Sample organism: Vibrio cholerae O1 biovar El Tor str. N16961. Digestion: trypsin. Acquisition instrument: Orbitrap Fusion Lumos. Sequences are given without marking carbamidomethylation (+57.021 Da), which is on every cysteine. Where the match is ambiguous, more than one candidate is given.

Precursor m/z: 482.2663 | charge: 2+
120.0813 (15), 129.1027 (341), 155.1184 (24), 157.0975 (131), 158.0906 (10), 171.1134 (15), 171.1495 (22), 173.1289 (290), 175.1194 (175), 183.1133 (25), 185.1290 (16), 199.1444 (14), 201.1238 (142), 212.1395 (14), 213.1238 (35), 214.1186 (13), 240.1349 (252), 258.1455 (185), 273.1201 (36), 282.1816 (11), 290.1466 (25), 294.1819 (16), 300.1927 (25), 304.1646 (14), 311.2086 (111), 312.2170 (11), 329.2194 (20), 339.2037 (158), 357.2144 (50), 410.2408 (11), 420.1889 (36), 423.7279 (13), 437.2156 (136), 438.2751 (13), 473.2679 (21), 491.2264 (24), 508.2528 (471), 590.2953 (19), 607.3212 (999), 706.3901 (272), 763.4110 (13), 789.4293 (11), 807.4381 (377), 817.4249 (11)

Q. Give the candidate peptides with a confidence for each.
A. {"GVTVVAFDR": "99%"}

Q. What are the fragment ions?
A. 175.1194: y1, 290.1466: y2, 437.2156: y3, 508.2528: y4, 607.3212: y5, 304.1646: y5^2, 706.3901: y6, 807.4381: y7, 157.0975: b2, 258.1455: b3, 357.2144: b4, 158.0906: y1-NH3, 273.1201: y2-NH3, 420.1889: y3-NH3, 491.2264: y4-NH3, 590.2953: y5-NH3, 240.1349: b3-H2O, 339.2037: b4-H2O, 438.2751: b5-H2O, 129.1027: a2, 329.2194: a4, 171.1134: internal VA, 171.1495: internal VV-CO, 173.1289: internal VT-CO, 183.1133: internal VT-H2O, 199.1444: internal VV, 201.1238: internal VT, 282.1816: internal VTV-H2O, 300.1927: internal VTV, 120.0813: imm F

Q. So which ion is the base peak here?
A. m/z 607.3212 is assigned as y5, that is, the last 5 residues (VAFDR), charge 1+.

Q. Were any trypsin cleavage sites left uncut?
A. No missed cleavages.

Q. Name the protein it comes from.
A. Large ribosomal subunit protein uL18 (rplR, Q9KP00), residues 86 to 94.

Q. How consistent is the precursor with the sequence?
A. The theoretical value, m/z 482.2665, yields a relative error of -0.5 ppm.